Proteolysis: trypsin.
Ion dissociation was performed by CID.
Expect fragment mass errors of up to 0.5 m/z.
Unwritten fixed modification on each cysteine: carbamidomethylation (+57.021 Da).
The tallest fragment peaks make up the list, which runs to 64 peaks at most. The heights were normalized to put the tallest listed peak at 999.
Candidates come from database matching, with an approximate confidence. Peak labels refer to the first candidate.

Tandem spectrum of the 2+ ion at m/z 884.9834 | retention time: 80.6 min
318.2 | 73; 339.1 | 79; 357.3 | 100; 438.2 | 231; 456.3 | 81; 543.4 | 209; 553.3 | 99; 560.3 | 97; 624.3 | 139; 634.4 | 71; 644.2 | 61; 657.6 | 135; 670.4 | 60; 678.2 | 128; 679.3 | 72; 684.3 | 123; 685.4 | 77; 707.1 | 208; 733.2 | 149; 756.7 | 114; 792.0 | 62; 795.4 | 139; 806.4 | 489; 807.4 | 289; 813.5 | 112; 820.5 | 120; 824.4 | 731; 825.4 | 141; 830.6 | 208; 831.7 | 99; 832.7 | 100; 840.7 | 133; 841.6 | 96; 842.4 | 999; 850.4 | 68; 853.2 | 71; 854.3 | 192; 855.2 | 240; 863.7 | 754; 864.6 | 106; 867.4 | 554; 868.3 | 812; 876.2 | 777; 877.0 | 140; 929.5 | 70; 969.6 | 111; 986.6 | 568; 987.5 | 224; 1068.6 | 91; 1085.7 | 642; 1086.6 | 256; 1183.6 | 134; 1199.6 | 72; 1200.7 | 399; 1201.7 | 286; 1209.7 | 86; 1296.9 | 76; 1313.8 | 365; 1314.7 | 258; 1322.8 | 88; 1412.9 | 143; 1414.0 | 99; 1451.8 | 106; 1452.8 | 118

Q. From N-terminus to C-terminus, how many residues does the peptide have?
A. The peptide is 17 residues long.

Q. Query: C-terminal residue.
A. It is lysine (K).

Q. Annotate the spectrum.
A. 318.2: y3, 560.3: y5, 830.6: y7, 929.5: y8, 986.6: y9, 1085.7: y10, 1200.7: y11, 1313.8: y12, 657.6: y12(2+), 1412.9: y13, 707.1: y13(2+), 756.7: y14(2+), 792.0: y15(2+), 820.5: y16(2+), 357.3: b4, 456.3: b5, 684.3: b7, 840.7: b9, 1209.7: b12, 1322.8: b13, 1451.8: b14, 813.5: y7-NH3, 969.6: y9-NH3, 1068.6: y10-NH3, 1183.6: y11-NH3, 1296.9: y12-NH3, 339.1: b4-H2O, 438.2: b5-H2O, 543.4: y5-NH3 or y10(2+), 876.2: precursor-H2O(2+), 831.7: y7 M+1, 987.5: y9 M+1, 1086.6: y10 M+1, 1201.7: y11 M+1, 1314.7: y12 M+1, 1414.0: y13 M+1, 1452.8: b14 M+1

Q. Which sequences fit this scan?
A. EGAVVIDVGVNRLENGK
Probability correct: 99%

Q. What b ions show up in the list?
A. b4, b5, b7, b9, b12, b13 and b14.

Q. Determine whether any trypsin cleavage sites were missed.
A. Cleavage was missed after R12, for a total of 1.